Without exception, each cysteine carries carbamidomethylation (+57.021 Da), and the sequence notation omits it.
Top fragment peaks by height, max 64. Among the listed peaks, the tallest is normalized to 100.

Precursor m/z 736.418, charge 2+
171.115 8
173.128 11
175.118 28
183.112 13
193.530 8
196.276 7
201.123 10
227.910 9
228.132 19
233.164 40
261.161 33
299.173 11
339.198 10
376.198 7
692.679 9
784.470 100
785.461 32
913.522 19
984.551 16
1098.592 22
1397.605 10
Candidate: LFINAEPGAIITGR (probable)
Modified residues: none | Bonds covered: 6 of 13 | Species: Mycobacterium tuberculosis | Residues whose order the peaks leave open: L1-F2, P7-G13
Peak assignments: {"y8": 784.470, "a2": 233.164, "b2": 261.161, "y1": 175.118, "y11": 1098.592, "y9": 913.522, "y10": 984.551, "internal INA": 299.173}

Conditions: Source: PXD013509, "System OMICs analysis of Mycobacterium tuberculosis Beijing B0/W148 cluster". Organism of origin: Mycobacterium tuberculosis. The sample: material: cells; medium: Middlebrook 7H9 with OADC; extract: whole-cell lysate, in-gel trypsin digest. The digesting enzyme was trypsin. The instrument was Q Exactive.